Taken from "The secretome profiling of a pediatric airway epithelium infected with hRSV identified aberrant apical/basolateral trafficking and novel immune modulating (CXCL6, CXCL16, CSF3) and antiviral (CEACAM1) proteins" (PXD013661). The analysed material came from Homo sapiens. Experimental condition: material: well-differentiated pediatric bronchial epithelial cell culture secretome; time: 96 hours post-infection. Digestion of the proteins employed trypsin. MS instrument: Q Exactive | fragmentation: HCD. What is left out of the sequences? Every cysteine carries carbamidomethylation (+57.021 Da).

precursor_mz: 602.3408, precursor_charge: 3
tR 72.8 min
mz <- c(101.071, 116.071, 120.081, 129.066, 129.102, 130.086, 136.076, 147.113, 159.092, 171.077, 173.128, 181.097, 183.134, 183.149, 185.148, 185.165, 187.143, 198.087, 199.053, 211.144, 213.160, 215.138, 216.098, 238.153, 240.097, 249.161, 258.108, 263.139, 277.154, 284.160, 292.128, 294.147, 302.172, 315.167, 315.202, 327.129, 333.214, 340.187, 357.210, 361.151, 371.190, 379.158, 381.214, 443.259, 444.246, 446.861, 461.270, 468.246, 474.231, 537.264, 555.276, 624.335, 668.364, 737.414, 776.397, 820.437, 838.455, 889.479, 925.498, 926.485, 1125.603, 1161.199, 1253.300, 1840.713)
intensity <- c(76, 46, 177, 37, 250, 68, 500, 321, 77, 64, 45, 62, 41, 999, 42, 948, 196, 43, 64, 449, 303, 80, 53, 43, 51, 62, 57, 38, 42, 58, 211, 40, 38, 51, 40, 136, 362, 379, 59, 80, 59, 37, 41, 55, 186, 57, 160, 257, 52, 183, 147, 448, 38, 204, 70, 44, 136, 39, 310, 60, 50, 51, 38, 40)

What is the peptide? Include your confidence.
* VLPIEQSLSTLYQSVK | 99%

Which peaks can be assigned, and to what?
147.113: y1 | 333.214: y3 | 461.270: y4 | 624.335: y5 | 737.414: y6 | 838.455: y7 | 925.498: y8 | 1125.603: y10 | 213.160: b2 | 129.102: y1-H2O | 130.086: y1-NH3 | 315.202: y3-H2O | 443.259: y4-H2O | 444.246: y4-NH3 | 185.165: a2 | 183.149: internal-LP-CO | 187.143: internal-TL-CO | 198.087: internal-QS-H2O | 211.144: internal-LP | 215.138: internal-TL | 216.098: internal-QS | 240.097: internal-EQ-H2O | 249.161: internal-LY-CO | 258.108: internal-EQ | 277.154: internal-LY | 284.160: internal-LST-H2O | 292.128: internal-YQ | 302.172: internal-LST | 315.167: internal-QSV | 340.187: internal-PIE | 361.151: internal-YQS-H2O | 371.190: internal-IEQ | 379.158: internal-YQS | 468.246: internal-PIEQ | 555.276: internal-PIEQS | 668.364: internal-PIEQSL | 101.071: Q immonium | 136.076: Y immonium

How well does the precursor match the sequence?
Theoretical m/z = 602.3400, thus error = +1.3 ppm.

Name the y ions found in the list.
y1, y3, y4, y5, y6, y7, y8 and y10.

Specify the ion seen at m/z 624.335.
The signal at m/z 624.335 is annotated y5: the last 5 residues (YQSVK), charge 1+.